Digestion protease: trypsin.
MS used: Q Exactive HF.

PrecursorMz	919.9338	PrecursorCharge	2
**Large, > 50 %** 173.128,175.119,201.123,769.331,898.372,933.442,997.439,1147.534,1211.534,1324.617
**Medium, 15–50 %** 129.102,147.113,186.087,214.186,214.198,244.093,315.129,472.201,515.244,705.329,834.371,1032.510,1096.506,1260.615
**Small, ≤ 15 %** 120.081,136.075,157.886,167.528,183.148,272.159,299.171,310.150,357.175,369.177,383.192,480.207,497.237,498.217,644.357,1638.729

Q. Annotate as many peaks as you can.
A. 175.119 [y1 +R], 769.331 [y6], 898.372 [y7 +E], 997.439 [y8 +V], 1096.506 [y9 +V], 1211.534 [y10 +D], 1324.617 [y11 +L], 1638.729 [y14 +ANE], 201.123 [b2 +SL], 272.159 [b3 +A], 515.244 [b5 +NE], 705.329 [y6-CH4SO], 834.371 [y7-CH4SO], 933.442 [y8-CH4SO], 1032.510 [y9-CH4SO], 1147.534 [y10-CH4SO], 1260.615 [y11-CH4SO], 369.177 [b4-NH3], 497.237 [b5-H2O], 498.217 [b5-NH3], 173.128 [a2], 186.087 [int(AN)], 244.093 [int(NE)], 299.171 [int(LAN)], 315.129 [int(ANE)], 357.175 [int(NEL)], 472.201 [int(NELD)], 120.081 [F immonium]

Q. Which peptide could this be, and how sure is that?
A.
#1 SLANELDVVEGM[+15.9949]QFDR	0.99

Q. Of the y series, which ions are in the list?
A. y1, y6, y7, y8, y9, y10, y11 and y14.

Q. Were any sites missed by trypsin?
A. Missed sites: 0.

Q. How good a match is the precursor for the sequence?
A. The computed m/z is 919.9331; the error is therefore +0.8 ppm.

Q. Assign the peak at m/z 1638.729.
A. m/z 1638.729 = y14; the last 14 residues (ANELDVVEGMQFDR), charge 1+.